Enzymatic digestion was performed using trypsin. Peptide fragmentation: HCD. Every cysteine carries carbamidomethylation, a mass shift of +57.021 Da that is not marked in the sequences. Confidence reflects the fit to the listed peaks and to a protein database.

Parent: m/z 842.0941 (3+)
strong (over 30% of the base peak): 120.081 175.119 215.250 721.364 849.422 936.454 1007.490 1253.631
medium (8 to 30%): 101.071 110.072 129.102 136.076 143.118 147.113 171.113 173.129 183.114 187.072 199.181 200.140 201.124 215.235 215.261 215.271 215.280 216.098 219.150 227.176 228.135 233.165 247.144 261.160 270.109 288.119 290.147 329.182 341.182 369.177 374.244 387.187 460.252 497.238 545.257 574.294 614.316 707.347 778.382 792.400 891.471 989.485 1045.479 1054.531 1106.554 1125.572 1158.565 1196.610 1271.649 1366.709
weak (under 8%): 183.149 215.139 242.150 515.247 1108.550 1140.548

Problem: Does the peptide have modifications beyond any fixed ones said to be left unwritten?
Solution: No, none.

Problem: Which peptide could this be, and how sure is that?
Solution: {"GETVQVDTTNILFVASGAFNGLDR": "99%"}

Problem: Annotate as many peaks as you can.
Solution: F immonium (120.081) | y9+ (936.454) | y10+ (1007.490) | y8+ (849.422) | y1+ (175.119) | y6+ (721.364) | y12+ (1253.631) | y11+ (1106.554) | b3+ (288.119) | y7+ (792.400) | b3-H2O+ (270.109) | int(LF) (261.160) | b11+ (1158.565) | b4-H2O+ (369.177) | int(TV-CO) (173.129) | int(LF-CO) (233.165) | b2+ (187.072) | y4+ (460.252) | int(VQ) (228.135) | y5+ (574.294) | int(FV-CO) (219.150) | int(TV) (201.124) | int(ILF) (374.244) | int(VA) (171.113) | b12+ (1271.649) | b6+ (614.316) | y13+ (1366.709) | int(IL-CO) (199.181) | b10+ (1045.479) | b4+ (387.187) | int(TVQ) (329.182) | int(FV) (247.144) | int(VA-CO) (143.118) | int(TN) (216.098) | int(TV-H2O) (183.114) | y2+ (290.147) | int(IL) (227.176) | Q immonium (101.071) | y10-H2O+ (989.485) | b5-H2O+ (497.238) | int(VQ-CO) (200.140) | b11-H2O+ (1140.548) | b5+ (515.247)

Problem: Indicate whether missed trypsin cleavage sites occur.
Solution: Missed cleavages: none.